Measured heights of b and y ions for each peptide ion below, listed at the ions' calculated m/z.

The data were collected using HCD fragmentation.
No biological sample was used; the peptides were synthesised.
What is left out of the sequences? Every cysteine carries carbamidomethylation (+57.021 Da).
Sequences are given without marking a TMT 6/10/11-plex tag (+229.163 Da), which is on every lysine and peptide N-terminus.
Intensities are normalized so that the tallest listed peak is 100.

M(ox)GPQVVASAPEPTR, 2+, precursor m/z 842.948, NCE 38
-----
    175.119,49 y1
    373.219,100 y3
    377.206,25 b1
    434.227,10 b2
    599.315,31 y5
    659.338,9 b4
    670.352,21 y6
    757.384,22 y7
    758.407,19 b5
    828.421,36 y8
    857.475,6 b6
    927.489,37 y9
    928.512,15 b7
    1015.544,3 b8
    1026.558,14 y10
    1086.582,3 b9
    1154.616,5 y11
    1251.669,22 y12
    1308.691,45 y13
-----

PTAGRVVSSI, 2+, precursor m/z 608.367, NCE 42
-----
    132.102,31 y1
    219.134,57 y2
    306.166,15 y3
    327.223,2 b1
    356.719,100 b5++
    406.253,17 b6++
    428.271,46 b2
    455.787,19 b7++
    499.308,74 b3
    504.303,2 y5
    542.819,43 b9++
    556.329,39 b4
    660.404,4 y6
    712.430,4 b5
    717.425,15 y7
    788.462,24 y8
    811.499,4 b6
    889.510,22 y9
-----

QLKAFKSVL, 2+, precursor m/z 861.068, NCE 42
-----
    231.170,41 y2
    358.229,100 b1
    471.313,55 b2
    675.460,28 y4
    702.471,53 b6++
    745.987,35 b7++
    822.529,19 y5
    828.571,94 b3
    893.566,43 y6
    899.608,63 b4
    1046.676,31 b5
    1250.824,35 y7
    1363.908,25 y8
-----

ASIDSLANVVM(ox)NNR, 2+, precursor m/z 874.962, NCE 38
-----
    175.119,52 y1
    289.162,16 y2
    301.207,92 b1
    388.239,90 b2
    403.205,26 y3
    501.323,23 b3
    550.240,2 y4
    616.350,100 b4
    649.309,1 y5
    703.382,41 b5
    816.466,30 b6
    887.504,30 b7
    933.457,1 y8
    1001.547,40 b8
    1046.541,1 y9
    1100.615,20 b9
    1133.573,5 y10
    1199.683,8 b10
    1248.600,1 y11
-----